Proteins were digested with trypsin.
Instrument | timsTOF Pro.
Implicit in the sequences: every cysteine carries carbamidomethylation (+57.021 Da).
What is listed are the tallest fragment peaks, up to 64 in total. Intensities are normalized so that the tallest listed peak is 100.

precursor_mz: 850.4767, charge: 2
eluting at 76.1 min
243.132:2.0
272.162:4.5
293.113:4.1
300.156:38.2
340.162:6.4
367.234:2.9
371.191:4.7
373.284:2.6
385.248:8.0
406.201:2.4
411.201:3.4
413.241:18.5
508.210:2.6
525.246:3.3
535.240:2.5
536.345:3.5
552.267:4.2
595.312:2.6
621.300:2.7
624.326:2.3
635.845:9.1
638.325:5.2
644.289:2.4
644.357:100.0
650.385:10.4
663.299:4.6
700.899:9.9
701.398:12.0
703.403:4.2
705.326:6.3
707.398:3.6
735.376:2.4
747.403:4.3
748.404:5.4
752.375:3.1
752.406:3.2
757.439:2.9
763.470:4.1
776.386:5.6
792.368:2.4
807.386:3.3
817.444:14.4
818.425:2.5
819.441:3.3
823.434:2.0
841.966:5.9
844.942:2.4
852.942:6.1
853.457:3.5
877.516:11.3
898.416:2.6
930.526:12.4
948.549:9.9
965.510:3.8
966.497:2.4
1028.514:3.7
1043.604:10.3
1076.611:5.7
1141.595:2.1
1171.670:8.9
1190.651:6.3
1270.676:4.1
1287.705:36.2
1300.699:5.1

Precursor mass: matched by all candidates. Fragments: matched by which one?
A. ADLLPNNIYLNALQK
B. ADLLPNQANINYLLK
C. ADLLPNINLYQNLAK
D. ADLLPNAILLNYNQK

ADLLPNQANINYLLK, candidate B.

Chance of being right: 99%
Peak identities: 644.36: y11^2, 300.16: b3, 1287.71: y11, 413.24: b4, 701.40: y12^2+i, 877.52: y7, 650.39: y5, 948.55: y8, 700.90: y12^2, 635.85: y11-NH3^2, 340.16: int PNQ, 1190.65: y10, 841.97: precursor-NH3^2, 1076.61: y9, 638.33: int PNQANI, 272.16: a3, 1270.68: y11-NH3, 763.47: y6, 536.35: y4, 411.20: int PNQA, 525.25: int PNQAN, 752.41: b7, 757.44: y13^2, 373.28: y3, 735.38: b7-NH3, 624.33: b6, 823.43: b8